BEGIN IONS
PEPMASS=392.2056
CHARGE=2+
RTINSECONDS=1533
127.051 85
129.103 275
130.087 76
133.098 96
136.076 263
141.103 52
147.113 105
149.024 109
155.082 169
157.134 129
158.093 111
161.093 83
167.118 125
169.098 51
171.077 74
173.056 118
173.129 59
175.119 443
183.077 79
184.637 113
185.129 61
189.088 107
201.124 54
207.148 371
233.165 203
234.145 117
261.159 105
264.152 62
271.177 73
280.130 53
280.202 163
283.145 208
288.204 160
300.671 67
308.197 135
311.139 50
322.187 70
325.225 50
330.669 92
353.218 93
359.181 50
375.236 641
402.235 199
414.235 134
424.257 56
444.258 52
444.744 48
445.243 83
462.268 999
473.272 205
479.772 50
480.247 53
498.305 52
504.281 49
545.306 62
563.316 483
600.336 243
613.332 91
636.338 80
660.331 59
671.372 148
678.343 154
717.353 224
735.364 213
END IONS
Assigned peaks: 147.113 y1 +K, 234.145 y2 +S, 402.235 y4 +PA, 473.272 y5 +A, 636.338 y6 +Y, 311.139 b2 +FY, 129.103 y1-H2O, 130.087 y1-NH3, 283.145 a2, 136.076 imm(Y)
First choice: FYAPASK (prob. 90%)
Modifications: none | Theoretical neutral mass: 782.3963 Da | Mass error: +0.5 ppm | Protein: Uncharacterized protein (CHLRE_12g554103v5, A0A2K3D747) | Taxon: Chlamydomonas reinhardtii | Measured neutral mass: 782.397 Da

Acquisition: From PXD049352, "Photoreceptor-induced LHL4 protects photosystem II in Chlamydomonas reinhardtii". organism=Chlamydomonas reinhardtii. Peptides were generated by digestion with trypsin. Instrument | Orbitrap Exploris 480.